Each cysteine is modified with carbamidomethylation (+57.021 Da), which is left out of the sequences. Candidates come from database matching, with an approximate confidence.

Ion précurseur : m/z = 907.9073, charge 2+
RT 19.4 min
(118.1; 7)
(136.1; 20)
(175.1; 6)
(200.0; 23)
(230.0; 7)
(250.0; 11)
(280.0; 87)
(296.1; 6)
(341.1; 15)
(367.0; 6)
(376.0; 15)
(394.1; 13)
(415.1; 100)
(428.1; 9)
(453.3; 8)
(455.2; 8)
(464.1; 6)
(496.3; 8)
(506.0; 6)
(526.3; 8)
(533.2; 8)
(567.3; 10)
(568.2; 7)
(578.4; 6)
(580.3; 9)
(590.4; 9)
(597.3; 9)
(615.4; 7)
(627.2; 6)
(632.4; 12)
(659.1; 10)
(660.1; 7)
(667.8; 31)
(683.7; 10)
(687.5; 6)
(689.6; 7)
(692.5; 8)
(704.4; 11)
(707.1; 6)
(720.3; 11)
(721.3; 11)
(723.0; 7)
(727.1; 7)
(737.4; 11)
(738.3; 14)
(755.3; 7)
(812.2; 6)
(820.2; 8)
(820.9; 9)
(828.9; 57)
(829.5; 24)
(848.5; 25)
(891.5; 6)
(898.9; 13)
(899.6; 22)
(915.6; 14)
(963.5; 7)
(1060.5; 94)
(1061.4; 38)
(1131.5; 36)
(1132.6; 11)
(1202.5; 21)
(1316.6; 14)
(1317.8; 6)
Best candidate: GTPDQNAAPDGSHASYAR
Estimated probability: 99%
Theoretical neutral mass: 1813.7980 Da; Precursor mass error: +1.2 ppm; Intensity explained: 42%; Bonds covered: 12 of 17; Neutral mass: 1813.800 Da; Order not fixed by the main ion series: G1-T2, P3-D4, G11-S12, S15-A17
Labelled peaks:
y1 +R 175.1
y4 +SYA 496.3
y5 +A 567.3
y6 +H 704.4
y8 +GS 848.5
y9 +D 963.5
y10 +P 1060.5
y11 +A 1131.5
y12 +A 1202.5
y13 +N 1316.6
y13++ 659.1
y14++ +Q 723.0
y16++ +PD 828.9
b8 755.3
b17++ 820.9
b8-H2O 737.4
b8-NH3 738.3
parent-H2O++ 898.9
imm. Y 136.1
y10 isotope 1061.4
y11 isotope 1132.6

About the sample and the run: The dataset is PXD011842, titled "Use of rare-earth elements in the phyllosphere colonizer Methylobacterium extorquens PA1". The material is from Methylorubrum extorquens PA1. Conditions of this sample: strain: PA1; material: bacterial cells. Proteins were cut into peptides with trypsin. Acquired on Orbitrap Fusion with HCD. Fragments were measured at unit resolution, so match them within 0.5 m/z.